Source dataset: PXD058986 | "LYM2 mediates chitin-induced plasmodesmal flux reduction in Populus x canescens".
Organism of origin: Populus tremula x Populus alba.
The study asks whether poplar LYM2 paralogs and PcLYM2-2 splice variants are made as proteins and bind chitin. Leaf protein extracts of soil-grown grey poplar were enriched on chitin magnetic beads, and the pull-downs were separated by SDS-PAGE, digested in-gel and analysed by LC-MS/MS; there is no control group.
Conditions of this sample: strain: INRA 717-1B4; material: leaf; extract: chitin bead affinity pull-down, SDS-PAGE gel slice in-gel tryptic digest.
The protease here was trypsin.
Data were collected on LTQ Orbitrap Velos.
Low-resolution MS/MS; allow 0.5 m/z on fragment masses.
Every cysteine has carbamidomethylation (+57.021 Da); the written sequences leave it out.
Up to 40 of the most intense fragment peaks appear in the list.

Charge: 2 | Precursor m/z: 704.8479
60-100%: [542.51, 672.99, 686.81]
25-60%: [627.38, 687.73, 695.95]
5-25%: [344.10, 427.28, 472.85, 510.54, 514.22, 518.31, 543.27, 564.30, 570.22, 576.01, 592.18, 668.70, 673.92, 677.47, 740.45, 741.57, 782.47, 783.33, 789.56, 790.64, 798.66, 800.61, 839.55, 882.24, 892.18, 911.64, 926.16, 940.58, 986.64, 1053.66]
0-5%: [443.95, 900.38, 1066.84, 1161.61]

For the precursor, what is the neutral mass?
(m/z − 1.00728) × 2 = 1407.681 Da.

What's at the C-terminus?
It is arginine (R).

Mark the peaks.
427.28 is y3 +HDR, 514.22 is y4 +S, 627.38 is y5 +I, 740.45 is y6 +I, 839.55 is y7 +V, 986.64 is y8 +M[+15.9949], 542.51 is y9++ +P, 592.18 is y10++ +V, 570.22 is b5, 782.47 is b7 +VI, 695.95 is parent-H2O++

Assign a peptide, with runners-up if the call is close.
[-17.0265]-QDVPM[+15.9949]VIISHDR, confident

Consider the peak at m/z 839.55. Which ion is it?
Ion y7 is the peak at m/z 839.55: the last 7 residues (VIISHDR), charge 1+.